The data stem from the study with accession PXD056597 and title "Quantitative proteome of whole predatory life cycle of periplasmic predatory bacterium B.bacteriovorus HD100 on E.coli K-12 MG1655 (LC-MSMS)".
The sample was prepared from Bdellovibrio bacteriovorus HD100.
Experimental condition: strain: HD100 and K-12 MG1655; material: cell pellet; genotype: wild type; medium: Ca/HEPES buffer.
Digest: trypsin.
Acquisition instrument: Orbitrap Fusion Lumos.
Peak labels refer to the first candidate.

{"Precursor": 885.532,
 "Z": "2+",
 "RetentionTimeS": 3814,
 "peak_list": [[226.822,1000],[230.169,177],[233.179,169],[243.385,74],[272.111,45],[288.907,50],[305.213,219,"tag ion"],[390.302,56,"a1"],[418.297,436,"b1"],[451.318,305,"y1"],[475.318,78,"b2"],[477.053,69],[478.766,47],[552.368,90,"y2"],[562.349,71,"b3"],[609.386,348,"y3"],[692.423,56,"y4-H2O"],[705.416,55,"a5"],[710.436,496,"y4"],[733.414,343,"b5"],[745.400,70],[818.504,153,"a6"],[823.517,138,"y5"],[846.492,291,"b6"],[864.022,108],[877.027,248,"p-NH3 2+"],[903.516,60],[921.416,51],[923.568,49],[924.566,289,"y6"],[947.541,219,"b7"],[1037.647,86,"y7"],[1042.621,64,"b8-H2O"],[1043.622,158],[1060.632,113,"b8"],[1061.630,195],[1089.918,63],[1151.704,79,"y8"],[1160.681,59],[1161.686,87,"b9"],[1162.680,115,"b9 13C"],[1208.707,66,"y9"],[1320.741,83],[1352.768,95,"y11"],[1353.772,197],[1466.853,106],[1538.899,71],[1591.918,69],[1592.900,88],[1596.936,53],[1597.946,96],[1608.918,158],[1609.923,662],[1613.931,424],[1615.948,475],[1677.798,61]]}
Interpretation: [TMTpro]-LGSGNITITGTK[TMTpro] (secure, 99%)
PTMs: a TMTpro tag on the N-terminus and a TMTpro tag on K12
Share of listed intensity explained: 48%
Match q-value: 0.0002
Protein: Putative membrane protein (yvqG, Q6MHB4)
Species: Bdellovibrio bacteriovorus
Order not shown by the fragments: none